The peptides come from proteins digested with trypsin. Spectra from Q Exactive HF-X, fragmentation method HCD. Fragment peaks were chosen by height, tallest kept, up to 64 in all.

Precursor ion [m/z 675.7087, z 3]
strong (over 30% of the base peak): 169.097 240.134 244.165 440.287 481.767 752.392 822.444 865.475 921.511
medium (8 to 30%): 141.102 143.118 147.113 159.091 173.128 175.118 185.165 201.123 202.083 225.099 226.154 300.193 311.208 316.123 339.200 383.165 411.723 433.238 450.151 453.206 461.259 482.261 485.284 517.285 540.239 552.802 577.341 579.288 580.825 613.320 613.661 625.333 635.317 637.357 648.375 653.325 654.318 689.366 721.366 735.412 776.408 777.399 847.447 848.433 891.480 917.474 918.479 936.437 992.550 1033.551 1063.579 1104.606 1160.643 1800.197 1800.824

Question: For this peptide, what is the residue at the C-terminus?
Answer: Residue: lysine (K).

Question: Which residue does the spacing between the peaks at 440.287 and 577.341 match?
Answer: Subtraction gives 137.054, which matches the residue mass of histidine (H) (137.059).

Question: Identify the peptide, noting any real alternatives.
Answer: DISHSIVLPAAVSSAHPVPK
Estimated probability: 99%
Also possible: none

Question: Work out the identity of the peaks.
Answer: 141.102 = PA-CO internal | 147.113 = y1 | 169.097 = PA internal | 201.123 = a2 | 225.099 = SH internal | 226.154 = y2-H2O | 240.134 = PAA internal | 244.165 = y2 | 300.193 = SIV internal | 339.200 = PAAV internal | 383.165 = SSAH internal | 411.723 = y8++ | 433.238 = b8++ | 440.287 = y4 | 453.206 = b4 | 461.259 = y9++ | 481.767 = b9++ | 517.285 = b10++ | 540.239 = b5 | 552.802 = b11++ | 577.341 = y5 | 580.825 = y12++ | 635.317 = b6-H2O | 637.357 = y13++ | 648.375 = y6 | 653.325 = b6 | 689.366 = b14++ | 735.412 = y7 | 752.392 = b7 | 822.444 = y8 | 865.475 = b8 | 891.480 = b18++ | 921.511 = y9 | 992.550 = y10 | 1033.551 = b10 | 1063.579 = y11 | 1104.606 = b11 | 1160.643 = y12

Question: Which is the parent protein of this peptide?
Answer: Methionine aminopeptidase 1D, mitochondrial (METAP1D, Q6UB28), residues 47 to 66.

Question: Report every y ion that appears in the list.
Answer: y1, y2, y4, y5, y6, y7, y8, y9, y10, y11, y12 and y13.

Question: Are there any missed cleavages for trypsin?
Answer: Missed sites: 0.

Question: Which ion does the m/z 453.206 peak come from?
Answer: m/z 453.206 is b4: the first 4 residues (DISH), charge 1+.